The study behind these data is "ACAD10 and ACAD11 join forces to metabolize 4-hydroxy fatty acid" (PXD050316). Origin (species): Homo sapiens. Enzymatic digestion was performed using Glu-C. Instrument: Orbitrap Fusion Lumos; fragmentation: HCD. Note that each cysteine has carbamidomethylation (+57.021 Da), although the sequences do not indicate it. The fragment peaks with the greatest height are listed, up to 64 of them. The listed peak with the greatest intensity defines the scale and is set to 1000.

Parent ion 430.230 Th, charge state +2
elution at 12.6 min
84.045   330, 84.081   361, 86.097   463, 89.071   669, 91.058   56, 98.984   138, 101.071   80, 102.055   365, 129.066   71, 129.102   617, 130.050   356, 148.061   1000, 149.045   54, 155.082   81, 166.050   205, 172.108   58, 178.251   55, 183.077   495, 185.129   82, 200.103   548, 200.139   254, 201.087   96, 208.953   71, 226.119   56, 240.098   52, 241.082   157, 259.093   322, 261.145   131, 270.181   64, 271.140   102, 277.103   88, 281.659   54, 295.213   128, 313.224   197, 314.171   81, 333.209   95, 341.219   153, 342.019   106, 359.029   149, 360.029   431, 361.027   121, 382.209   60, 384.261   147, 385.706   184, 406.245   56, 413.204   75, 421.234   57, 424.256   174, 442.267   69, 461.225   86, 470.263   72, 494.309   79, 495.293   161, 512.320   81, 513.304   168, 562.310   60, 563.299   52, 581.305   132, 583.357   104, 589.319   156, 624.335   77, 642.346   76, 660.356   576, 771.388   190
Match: AQAKLAEE, probability 0.99
PTMs: none
Bonds covered: 6 of 7
Protein match: Arginine and glutamate-rich protein 1 (ARGLU1, Q9NWB6)
Species: Homo sapiens
Identified fragments:
imm(E-18) 84.045
imm(K-17) 84.081
imm(L/I) 86.097
imm(Q) 101.071
imm(E) 102.055
y(1)-18 130.050
y(1) 148.061
a(2) 172.108
b(2)-17 183.077
int. LA 185.129
b(2) 200.103
int. AK 200.139
int. AE 201.087
y(2)-18 259.093
b(3) 271.140
y(2) 277.103
int. AKL 313.224
int. LAE 314.171
b(4)-17 382.209
int. AKLA 384.261
y(7)-18^2 385.706
int. KLAE 442.267
y(4) 461.225
b(5)-18 494.309
b(5)-17 495.293
b(5) 512.320
b(6) 583.357
y(5) 589.319
y(6)-18 642.346
y(6) 660.356
y(7)-17 771.388